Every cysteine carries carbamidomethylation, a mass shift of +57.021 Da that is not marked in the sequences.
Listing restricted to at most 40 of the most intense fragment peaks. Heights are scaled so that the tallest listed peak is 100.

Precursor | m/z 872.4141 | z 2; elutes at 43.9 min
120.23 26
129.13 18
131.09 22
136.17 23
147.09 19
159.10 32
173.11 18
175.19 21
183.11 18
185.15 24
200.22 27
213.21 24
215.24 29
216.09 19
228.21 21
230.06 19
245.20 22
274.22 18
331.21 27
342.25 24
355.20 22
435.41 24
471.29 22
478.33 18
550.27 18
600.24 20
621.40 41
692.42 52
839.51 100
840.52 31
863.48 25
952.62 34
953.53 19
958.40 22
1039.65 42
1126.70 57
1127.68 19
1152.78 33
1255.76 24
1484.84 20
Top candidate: SATGGDESSIFAGELFR, probability 0.99
Modifications: none | Monoisotopic mass: 1742.8111 Da | From protein: Peptide chain release factor 1 (prfA, P57268) | Location: 117-133 | Order taken from the database: S1-A2, G4-D6, G13-E14, L15-F16
Explained peaks: y1 = 175.19; y3 = 435.41; y5 = 621.40; y6 = 692.42; y7 = 839.51; y8 = 952.62; y9 = 1039.65; y10 = 1126.70; y11 = 1255.76; y14 = 1484.84; b2 = 159.10; b6-18 = 471.29; b7-18 = 600.24; a2 = 131.09; precursor-18^2 = 863.48; F immonium = 120.23; y7 isotope = 840.52; y8 isotope = 953.53; y10 isotope = 1127.68

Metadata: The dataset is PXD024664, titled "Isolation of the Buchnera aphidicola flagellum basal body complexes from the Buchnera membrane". Species of origin: Buchnera aphidicola str. APS (Acyrthosiphon pisum). Sample details: strain: APS (symbiont of Acyrthosiphon pisum); material: Buchnera cells isolated from pea aphids; host: Acyrthosiphon pisum line LSR1, 4th instar. Proteins were digested with trypsin. Run on Orbitrap Fusion. Fragment m/z values are accurate only to about 0.5.